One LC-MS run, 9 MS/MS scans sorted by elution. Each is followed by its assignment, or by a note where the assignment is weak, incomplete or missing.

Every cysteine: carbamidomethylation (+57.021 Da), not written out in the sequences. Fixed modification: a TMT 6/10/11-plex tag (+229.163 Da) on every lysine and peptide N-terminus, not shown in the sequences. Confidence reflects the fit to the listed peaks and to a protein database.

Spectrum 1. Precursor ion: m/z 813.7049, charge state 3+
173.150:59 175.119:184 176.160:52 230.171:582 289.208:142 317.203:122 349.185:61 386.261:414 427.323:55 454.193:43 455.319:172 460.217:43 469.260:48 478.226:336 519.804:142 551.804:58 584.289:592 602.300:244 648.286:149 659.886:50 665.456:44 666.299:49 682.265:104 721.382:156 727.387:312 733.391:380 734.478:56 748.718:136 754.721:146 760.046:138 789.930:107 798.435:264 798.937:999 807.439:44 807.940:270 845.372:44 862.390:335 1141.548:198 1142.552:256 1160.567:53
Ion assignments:
175.12: y1+
349.19: y3+
478.23: y4+
862.39: y8+
317.20: b1+
460.22: y4-H2O+
845.37: y8-NH3+
1141.55: y11-H3PO4+
798.44: y13-H3PO4++
648.29: b4-H3PO4+
682.27: b4-CH4SO+
551.80: b6-H3PO4++
289.21: a1+
665.46: int PKPL
230.17: cleaved tag
1142.55: y11-H3PO4+ 13C
Leading candidate: SM(+15.99)S(+79.97)DPKPLS(+79.97)PTADESSR
Posterior probability: 85%
Calculated mass: 2438.0843 Da
Precursor error: +3.5 ppm
Source protein: Protein piccolo (Pclo, Q9QYX7)
Protein positions: 3608-3624
Neutral mass: 2438.093 Da

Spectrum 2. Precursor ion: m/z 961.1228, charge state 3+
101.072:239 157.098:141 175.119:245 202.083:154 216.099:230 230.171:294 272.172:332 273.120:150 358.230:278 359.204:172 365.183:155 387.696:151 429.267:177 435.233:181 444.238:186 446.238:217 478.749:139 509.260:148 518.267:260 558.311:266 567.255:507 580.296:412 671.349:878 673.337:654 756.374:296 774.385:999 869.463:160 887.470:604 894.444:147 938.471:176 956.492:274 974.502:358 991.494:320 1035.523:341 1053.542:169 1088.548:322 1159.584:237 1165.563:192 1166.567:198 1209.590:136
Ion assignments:
175.12: y1+
272.17: y2+
359.20: y3+
446.24: y4+
671.35: y6+
567.26: y10++
358.23: b1+
429.27: b2+
558.31: b3+
673.34: b4+
774.39: b5+
887.47: b6+
974.50: b7+
1088.55: b8+
1159.58: b9+
938.47: y9-H3PO4+
1035.52: y10-H3PO4+
518.27: y10-H3PO4++
1209.59: y12-H3PO4+
756.37: b5-H2O+
869.46: b6-H2O+
956.49: b7-H2O+
202.08: int SN
216.10: int SQ
273.12: int SNA
101.07: immonium Q
230.17: cleaved tag
Leading candidate: QAEDTISNASSQLSSPPTS(+79.97)PQSSPR
Posterior probability: 85%
Alternatives: QAEDTISNASSQLSSPPT(+79.97)SPQSSPR [10%]; QAEDTISNASSQLSS(+79.97)PPTSPQSSPR [5%]
Calculated mass: 2880.3341 Da
Precursor error: +4.3 ppm
Source protein: Rap guanine nucleotide exchange factor 2 (Rapgef2, Q8CHG7)
Protein positions: 1101-1125
Neutral mass: 2880.347 Da

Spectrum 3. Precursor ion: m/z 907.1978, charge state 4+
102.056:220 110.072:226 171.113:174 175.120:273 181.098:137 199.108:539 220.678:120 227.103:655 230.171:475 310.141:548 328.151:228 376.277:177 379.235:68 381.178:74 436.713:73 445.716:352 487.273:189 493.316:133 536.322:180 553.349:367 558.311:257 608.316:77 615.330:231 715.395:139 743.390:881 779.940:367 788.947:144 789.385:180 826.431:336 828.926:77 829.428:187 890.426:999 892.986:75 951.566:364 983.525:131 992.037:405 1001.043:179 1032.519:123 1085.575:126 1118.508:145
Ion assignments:
175.12: y1+
553.35: y5+
951.57: y9+
828.93: y15++
487.27: b2+
558.31: b3+
615.33: b4+
743.39: b5+
890.43: b6+
536.32: y5-NH3+
779.94: y15-H3PO4++
892.99: y17-H3PO4++
992.04: y19-H3PO4++
1032.52: y19-NH3++
826.43: b6-CH4SO+
715.40: a5+
171.11: int PT-CO
181.10: int PT-H2O
199.11: int PT
227.10: int PE
310.14: int PET-H2O
328.15: int PET
379.24: int PPLA
102.06: immonium E
230.17: cleaved tag
Leading candidate: EQAGQM(+15.99)PETAAGEPTPEPPRTSS(+79.97)PTSLPPLAR
Posterior probability: 70%
Alternatives: EQAGQM(+15.99)PETAAGEPTPEPPRTS(+79.97)SPTSLPPLAR [15%]; EQAGQM(+15.99)PETAAGEPTPEPPRT(+79.97)SSPTSLPPLAR [10%]
Source protein: Eukaryotic translation initiation factor 4 gamma 3 (Eif4g3, Q80XI3)
Protein positions: 245-276
Neutral mass: 3624.762 Da

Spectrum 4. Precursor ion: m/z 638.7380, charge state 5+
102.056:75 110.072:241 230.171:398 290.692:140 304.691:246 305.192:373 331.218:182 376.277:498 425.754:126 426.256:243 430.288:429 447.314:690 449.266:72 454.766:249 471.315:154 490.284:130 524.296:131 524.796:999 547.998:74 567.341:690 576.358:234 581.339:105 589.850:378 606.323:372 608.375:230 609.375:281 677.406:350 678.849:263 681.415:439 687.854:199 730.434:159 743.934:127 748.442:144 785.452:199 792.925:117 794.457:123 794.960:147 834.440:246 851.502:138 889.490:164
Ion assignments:
376.28: y1+
447.31: y2+
576.36: y3+
677.41: y4+
748.44: y5+
331.22: b1+
430.29: b2+
687.85: b11++
792.93: b13++
730.43: y5-H2O+
681.42: b5-H3PO4+
678.85: b11-H2O++
743.93: b13-H3PO4++
794.46: b14-H3PO4++
834.44: b14-H2O++
102.06: immonium E
230.17: cleaved tag
794.96: b14-H3PO4++ 13C
Leading candidate: TVPAT(+79.97)PPRTGSPLTVATGNDQAATEAK
Posterior probability: 75%
Alternatives: TVPATPPRTGS(+79.97)PLTVATGNDQAATEAK [10%]
Source protein: SH3-containing GRB2-like protein 3-interacting protein 1 (Sgip1, Q8VD37)
Protein positions: 255-281
Neutral mass: 3188.654 Da

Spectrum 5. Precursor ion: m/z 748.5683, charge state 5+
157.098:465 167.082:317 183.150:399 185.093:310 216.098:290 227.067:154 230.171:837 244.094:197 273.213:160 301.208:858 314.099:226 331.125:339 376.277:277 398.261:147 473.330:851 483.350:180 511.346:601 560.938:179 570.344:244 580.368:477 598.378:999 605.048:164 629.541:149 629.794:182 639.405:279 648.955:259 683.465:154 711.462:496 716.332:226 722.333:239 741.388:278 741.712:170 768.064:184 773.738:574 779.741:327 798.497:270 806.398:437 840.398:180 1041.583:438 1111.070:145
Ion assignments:
376.28: y1+
473.33: y2+
301.21: b1+
398.26: b2+
511.35: b3+
598.38: b4+
711.46: b5+
798.50: b6+
1041.58: b8+
639.41: y4-H3PO4+
580.37: b4-H2O+
273.21: a1+
483.35: a3+
683.47: a5+
216.10: int SQ
244.09: int QD
331.13: int SQD
230.17: cleaved tag
Leading candidate: APISLSQDPS(+79.97)PPLNGSTTSCGPDRRTPS(+79.97)PK
Posterior probability: 40%
Alternatives: APISLSQDPSPPLNGSTTS(+79.97)CGPDRRTPS(+79.97)PK [15%]; APISLSQDPSPPLNGSTTSCGPDRRT(+79.97)PS(+79.97)PK [10%]; APISLSQDPSPPLNGS(+79.97)TTSCGPDRRTPS(+79.97)PK [10%]
Neutral mass: 3737.805 Da

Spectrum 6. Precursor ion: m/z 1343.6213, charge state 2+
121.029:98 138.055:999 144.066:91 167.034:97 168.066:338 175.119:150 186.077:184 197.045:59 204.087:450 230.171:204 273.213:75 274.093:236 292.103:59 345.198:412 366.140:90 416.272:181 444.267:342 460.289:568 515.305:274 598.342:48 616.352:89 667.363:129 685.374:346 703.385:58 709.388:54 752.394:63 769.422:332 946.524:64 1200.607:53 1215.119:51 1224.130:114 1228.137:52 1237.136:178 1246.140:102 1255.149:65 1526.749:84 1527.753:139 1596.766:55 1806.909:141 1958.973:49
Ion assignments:
175.12: y1+
460.29: y4+
769.42: y7+
1526.75: y14+
345.20: b1+
444.27: b2+
515.31: b3+
616.35: b4+
752.39: y7-NH3+
598.34: b4-H2O+
685.37: b5-H3PO4+
416.27: a2+
230.17: cleaved tag
1527.75: y14+ 13C
Leading candidate: DVATS(+79.97)PIS(+79.97)PTENNTTPPDALTR
Posterior probability: 55%
Alternatives: DVATSPIS(+79.97)PTENNTT(+79.97)PPDALTR [20%]
Neutral mass: 2685.228 Da

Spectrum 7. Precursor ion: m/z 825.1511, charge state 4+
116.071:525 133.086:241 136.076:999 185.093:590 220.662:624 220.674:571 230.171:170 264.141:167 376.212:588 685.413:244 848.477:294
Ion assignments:
116.07: y1+
685.41: b4+
848.48: b5+
185.09: y2-H2O+
136.08: immonium Y
230.17: cleaved tag
Leading candidate: QVVEYY(+79.97)ASQGISPGAPRPSTPAM(+15.99)TPSPSP
Posterior probability: 25%
Alternatives: QVVEYYASQGISPGAPRPSTPAM(+15.99)TPSPS(+79.97)P [15%]; QVVEYYASQGIS(+79.97)PGAPRPSTPAM(+15.99)TPSPSP [5%]
Neutral mass: 3296.575 Da

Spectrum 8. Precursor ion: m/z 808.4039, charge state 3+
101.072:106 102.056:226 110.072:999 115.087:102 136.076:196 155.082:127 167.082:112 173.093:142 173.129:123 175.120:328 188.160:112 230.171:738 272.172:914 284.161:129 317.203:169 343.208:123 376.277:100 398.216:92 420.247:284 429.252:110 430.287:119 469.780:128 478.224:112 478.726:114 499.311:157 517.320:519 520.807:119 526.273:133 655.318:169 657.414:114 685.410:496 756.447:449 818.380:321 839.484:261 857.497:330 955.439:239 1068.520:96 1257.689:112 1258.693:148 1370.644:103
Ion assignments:
175.12: y1+
272.17: y2+
317.20: b1+
430.29: b2+
517.32: b3+
685.41: b5+
756.45: b6+
857.50: b7+
1257.69: b11+
398.22: y4-H3PO4+
526.27: y5-H3PO4+
655.32: y6-H3PO4+
818.38: y7-H3PO4+
955.44: y8-H3PO4+
478.22: y8-H3PO4++
1068.52: y9-H3PO4+
499.31: b3-H2O+
839.48: b7-H2O+
657.41: a5+
155.08: int AT-H2O
173.09: int AT
101.07: immonium Q
102.06: immonium E
110.07: immonium H
136.08: immonium Y
230.17: cleaved tag
478.73: y8-H3PO4++ 13C
1258.69: b11+ 13C
Leading candidate: SLSPAATVTAELHYEQGS(+79.97)PR
Posterior probability: 99%
Calculated mass: 2422.1733 Da
Precursor error: +6.8 ppm
Source protein: Phospholipid transfer protein C2CD2L (C2cd2l, Q80X80)
Protein positions: 394-413
Neutral mass: 2422.190 Da

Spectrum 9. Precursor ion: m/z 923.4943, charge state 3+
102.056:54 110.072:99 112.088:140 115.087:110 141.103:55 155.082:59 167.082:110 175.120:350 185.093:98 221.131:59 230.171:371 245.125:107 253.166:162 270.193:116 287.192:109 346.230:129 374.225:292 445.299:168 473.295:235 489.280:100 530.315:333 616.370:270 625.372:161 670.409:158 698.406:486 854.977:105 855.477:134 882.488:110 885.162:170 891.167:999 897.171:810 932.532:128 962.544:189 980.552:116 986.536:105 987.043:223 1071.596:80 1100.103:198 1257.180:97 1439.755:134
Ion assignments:
175.12: y1+
489.28: y4+
287.19: b1+
374.23: b2+
473.30: b3+
530.32: b4+
698.41: b6+
882.49: b8+
1439.76: b13+
854.98: b15++
245.13: y2-NH3+
962.54: y9-H3PO4+
616.37: y11-H3PO4++
987.04: y18-H3PO4++
986.54: b18-H3PO4++
346.23: a2+
445.30: a3+
670.41: a6+
155.08: int GP
167.08: int PS-H2O
185.09: int PS
270.19: int LR
102.06: immonium E
112.09: immonium R-NH3
230.17: cleaved tag
855.48: b15++ 13C
Leading candidate: GSVGPAPSLSELDLRPPS(+79.97)PINLSR
Posterior probability: 90%
Calculated mass: 2767.4472 Da
Precursor error: +5.0 ppm
Source protein: Proline-rich transmembrane protein 3 (Prrt3, Q6PE13)
Protein positions: 782-805
Neutral mass: 2767.461 Da

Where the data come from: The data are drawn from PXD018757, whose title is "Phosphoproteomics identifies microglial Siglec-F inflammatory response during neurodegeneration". Organism of origin: Mus musculus. Urea lysis, trypsin digestion, TMT 6/10-plex labelling, pTyr IP plus IMAC, pSer/pThr motif IP, high-pH fractionation, Fe-NTA; nanoLC-MS/MS on Q Exactive Plus/HF-X Orbitrap, HCD. Sample conditions: method: TMT labelled, phosphopeptide enrichment, LC-MS/MS. Peptides were produced with trypsin as the protease. Fragmentation technique: HCD.